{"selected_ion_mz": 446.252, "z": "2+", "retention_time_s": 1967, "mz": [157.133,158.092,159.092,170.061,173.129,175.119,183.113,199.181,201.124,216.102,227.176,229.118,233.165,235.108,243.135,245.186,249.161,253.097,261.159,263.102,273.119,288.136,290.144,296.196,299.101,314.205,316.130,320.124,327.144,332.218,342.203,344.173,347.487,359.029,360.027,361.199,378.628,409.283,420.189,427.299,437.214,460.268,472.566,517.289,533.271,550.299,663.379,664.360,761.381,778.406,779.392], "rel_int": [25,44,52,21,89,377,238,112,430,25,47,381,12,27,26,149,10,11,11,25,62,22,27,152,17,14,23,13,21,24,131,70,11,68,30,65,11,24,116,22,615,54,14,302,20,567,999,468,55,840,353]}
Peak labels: 663.379 = y5; 778.406 = y6; 437.214 = y3; 550.299 = y4; 201.124 = a2; 229.118 = b2; 175.119 = y1; 342.203 = b3; 420.189 = y3-NH3; 199.181 = int(LL-CO); 273.119 = y2-NH3; 761.381 = y6-NH3; 227.176 = int(LL); 158.092 = y1-NH3; 290.144 = y2; 235.108 = int(FD-CO); 263.102 = int(FD); 533.271 = y4-NH3; 314.205 = a3; 233.165 = int(LF-CO); 261.159 = int(LF)
Proposed peptides:
#1 LDLLFDR (0.99)
Modifications: none
Intensity explained: 67%
Backbone bonds with an ion: 6 of 6
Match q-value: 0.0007
Neutral mass: 890.489 Da
Order not fixed by the main ion series: none

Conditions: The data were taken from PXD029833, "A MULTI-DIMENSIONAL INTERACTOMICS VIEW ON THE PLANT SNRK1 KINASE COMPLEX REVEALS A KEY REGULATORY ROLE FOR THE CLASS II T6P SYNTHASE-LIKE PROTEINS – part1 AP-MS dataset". Taxon: Arabidopsis thaliana. Proteolytic enzyme: trypsin.